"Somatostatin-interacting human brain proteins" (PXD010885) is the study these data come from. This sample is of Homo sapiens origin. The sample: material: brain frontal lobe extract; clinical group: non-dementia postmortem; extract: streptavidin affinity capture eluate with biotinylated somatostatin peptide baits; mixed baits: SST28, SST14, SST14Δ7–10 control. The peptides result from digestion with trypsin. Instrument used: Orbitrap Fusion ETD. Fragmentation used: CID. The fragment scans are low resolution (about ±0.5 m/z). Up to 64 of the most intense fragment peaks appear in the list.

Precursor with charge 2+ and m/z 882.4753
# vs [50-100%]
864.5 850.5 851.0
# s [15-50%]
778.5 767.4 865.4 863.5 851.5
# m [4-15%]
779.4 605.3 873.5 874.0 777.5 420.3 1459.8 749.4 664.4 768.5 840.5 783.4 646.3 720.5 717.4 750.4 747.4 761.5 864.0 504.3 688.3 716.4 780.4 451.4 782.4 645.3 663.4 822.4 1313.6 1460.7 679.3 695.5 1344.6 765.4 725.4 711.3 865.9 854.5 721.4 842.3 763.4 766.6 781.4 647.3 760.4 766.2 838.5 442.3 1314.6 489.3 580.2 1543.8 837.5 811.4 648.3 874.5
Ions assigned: {"y1 +K(itraq8)": 451.4, "y3 +NV": 664.4, "y4 +M(ox)": 811.4, "y8": 1344.6, "b1 +(itraq8)-D": 420.3, "b3 +YQ": 711.3, "b4 +E": 840.5, "b8": 1313.6, "y3-H2O": 646.3, "b4-H2O": 822.4, "p-H2O²⁺": 873.5, "y3-H2O iso1": 647.3, "b8 iso1": 1314.6}
Peptide call: (itraq8)-DYQELM(ox)NVK(itraq8)
Estimated confidence: 90%
Elemental formula: C63[13C]14H126N18[15N]2O24S
Calculated monoisotopic mass: 1762.9385 Da
Mass error: -1.4 ppm
Matched intensity: 12%
Backbone bonds with an ion: 6 of 8
Stretches of unproven order: Y2-Q3, N7-V8